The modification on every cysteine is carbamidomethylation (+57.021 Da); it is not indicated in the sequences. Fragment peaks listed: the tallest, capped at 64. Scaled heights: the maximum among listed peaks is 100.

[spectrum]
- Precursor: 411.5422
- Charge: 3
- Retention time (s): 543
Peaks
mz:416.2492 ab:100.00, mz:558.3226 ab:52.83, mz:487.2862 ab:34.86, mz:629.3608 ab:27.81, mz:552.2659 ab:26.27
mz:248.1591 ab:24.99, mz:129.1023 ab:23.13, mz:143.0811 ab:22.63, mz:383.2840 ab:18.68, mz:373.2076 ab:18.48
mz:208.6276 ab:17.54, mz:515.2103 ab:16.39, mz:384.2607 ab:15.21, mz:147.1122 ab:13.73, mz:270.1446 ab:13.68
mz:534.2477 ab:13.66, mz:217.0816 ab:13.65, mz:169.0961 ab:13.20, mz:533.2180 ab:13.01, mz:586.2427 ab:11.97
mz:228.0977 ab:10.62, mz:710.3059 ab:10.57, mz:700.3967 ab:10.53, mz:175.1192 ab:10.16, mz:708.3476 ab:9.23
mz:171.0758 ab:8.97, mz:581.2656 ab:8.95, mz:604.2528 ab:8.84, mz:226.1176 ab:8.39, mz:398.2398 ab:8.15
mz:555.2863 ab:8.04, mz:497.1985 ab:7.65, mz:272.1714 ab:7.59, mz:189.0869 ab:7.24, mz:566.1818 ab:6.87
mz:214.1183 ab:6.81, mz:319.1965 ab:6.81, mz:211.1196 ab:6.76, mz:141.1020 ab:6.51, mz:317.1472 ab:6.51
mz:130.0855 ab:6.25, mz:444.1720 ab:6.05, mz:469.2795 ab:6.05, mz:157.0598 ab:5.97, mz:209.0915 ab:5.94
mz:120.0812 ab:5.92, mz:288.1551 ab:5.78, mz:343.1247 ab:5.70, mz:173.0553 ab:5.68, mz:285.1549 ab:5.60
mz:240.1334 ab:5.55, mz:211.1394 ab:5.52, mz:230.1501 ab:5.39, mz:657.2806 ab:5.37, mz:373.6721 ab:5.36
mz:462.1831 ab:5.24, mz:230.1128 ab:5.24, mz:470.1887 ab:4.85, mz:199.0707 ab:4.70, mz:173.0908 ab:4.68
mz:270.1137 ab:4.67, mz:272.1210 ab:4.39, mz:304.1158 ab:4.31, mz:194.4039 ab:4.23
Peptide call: TDSSAAAAAAPATK 0.99
Chemical formula: C50H85N15O21; Calculated monoisotopic mass: 1231.6044 Da; Matched intensity: 67%; Bonds covered: 11 of 13; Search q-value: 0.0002; Protein match: Photosystem I reaction center subunit II-1, chloroplastic (psaD1, Q9S7H1); Location: 48-61; Measured neutral mass: 1231.605 Da; Stretches of unproven order: T1-D2, S4-A5
Peak labels:
147.1122 y1
248.1591 y2
319.1965 y3
416.2492 y4
208.6276 y4++
487.2862 y5
558.3226 y6
629.3608 y7
700.3967 y8
217.0816 b2
304.1158 b3
462.1831 b5
533.2180 b6
604.2528 b7
129.1023 y1-H2O
130.0855 y1-NH3
230.1501 y2-H2O
398.2398 y4-H2O
469.2795 y5-H2O
199.0707 b2-H2O
444.1720 b5-H2O
515.2103 b6-H2O
586.2427 b7-H2O
657.2806 b8-H2O
189.0869 a2
141.1020 internal-AP-CO
143.0811 internal-AA
169.0961 internal-AP
173.0908 internal-AT
214.1183 internal-AAA
230.1128 internal-SAA
240.1334 internal-AAP
270.1446 internal-PAT
285.1549 internal-AAAA
317.1472 internal-SSAA

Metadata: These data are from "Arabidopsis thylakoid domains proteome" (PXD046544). The sample comes from Arabidopsis thaliana. The protease here was trypsin. Acquired on Q Exactive with HCD.